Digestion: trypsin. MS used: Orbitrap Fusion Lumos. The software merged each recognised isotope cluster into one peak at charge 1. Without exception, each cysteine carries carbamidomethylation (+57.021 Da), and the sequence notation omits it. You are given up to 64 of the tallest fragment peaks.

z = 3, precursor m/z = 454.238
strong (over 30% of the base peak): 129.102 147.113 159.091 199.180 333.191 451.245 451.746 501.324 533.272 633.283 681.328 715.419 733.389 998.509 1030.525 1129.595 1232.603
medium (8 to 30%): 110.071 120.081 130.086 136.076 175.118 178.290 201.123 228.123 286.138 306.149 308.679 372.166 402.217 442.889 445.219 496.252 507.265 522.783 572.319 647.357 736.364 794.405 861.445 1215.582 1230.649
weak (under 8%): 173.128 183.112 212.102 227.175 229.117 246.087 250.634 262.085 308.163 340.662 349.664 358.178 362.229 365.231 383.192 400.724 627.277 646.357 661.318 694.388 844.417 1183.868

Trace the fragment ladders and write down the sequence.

The precursor is at m/z 454.238, its charge is 3+, and its neutral mass is 1359.692 Da.

y ladder (C-terminus first), start = water + proton (19.018):
y1 147.113: +128.095 = K
y2 333.191: +186.078 = W
y4 533.272: +200.081 = maybe A + E; order not shown
y5 646.357: +113.085 = L/I
y6 733.389: +87.032 = S
y7 861.445: +128.056 = Q
y8 998.509: +137.064 = H
y10 1232.603: +234.094 = maybe A + Y, or F + S, or H + P; order not shown
Going from the last y ion to the whole peptide (MH+): 128.10 = K

Sequence with mass gaps: K[gap 234.094]HQSL[gap 200.081]WK. Mass does not tell L from I, so L stands for either.

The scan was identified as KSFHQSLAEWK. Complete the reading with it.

- SF: calculated 234.100, observed 234.094
- AE: calculated 200.080, observed 200.081
Calculated mass 1359.694 Da; observed 1359.692 Da.

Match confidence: near certain, 99%
Ions assigned:
y1	147.113
y2	333.191
y4	533.272
y5	646.357
y6	733.389
y7	861.445
y8	998.509
y10	1232.603
b4++	250.634
b6++	358.178
y1-H2O	129.102
y1-NH3	130.086
y7-NH3	844.417
y10-NH3	1215.582
b5-NH3++	306.149
b6-NH3++	349.664
int(SFH)	372.166
immonium H	110.071
immonium F	120.081
immonium W	159.091